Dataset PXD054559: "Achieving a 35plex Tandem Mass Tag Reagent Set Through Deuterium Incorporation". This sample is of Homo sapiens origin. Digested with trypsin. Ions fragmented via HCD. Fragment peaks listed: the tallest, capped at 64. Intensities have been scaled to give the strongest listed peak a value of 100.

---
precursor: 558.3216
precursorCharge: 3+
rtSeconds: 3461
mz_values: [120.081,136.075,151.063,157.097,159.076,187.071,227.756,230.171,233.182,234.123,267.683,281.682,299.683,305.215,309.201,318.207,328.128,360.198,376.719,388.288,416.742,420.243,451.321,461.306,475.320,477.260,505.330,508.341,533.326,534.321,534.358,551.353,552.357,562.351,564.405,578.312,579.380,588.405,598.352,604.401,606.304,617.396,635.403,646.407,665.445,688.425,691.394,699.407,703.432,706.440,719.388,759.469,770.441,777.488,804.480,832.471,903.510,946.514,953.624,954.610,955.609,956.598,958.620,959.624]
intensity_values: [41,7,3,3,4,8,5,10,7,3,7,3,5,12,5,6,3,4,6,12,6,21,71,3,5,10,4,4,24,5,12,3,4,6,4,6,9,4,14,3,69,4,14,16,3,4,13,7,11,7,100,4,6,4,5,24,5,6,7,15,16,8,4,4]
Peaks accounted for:
b4+	719.388
y1+	451.321
b3+	606.304
b5+	832.471
y2+	598.352
y3-CH4SO+	635.403
a4+	691.394
whole tag	305.215
y2-CH4SO+	534.358
b2+	477.260
y2-CH4SO++	267.683
y3+	699.407
y4-CH4SO+	706.440
a3+	578.312
y4+	770.441
y4-H2O++	376.719
a5+	804.480
y7++	534.321
b6+	903.510
y2++	299.683
Candidate: (tmtpro)-GDEILAATM(ox)K(tmtpro)
Conf.: very strong, 98%
PTMs: a TMTpro tag on the N-terminus, oxidation on M9 and a TMTpro tag on K10
Calculated monoisotopic mass: 1671.9363 Da
Precursor mass error: +4.0 ppm
Intensity explained: 54%
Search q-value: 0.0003
Protein match: RING-type E3 ubiquitin-protein ligase PPIL2 (PPIL2, Q13356)
Organism: Homo sapiens
Stretches of unproven order: G1-D2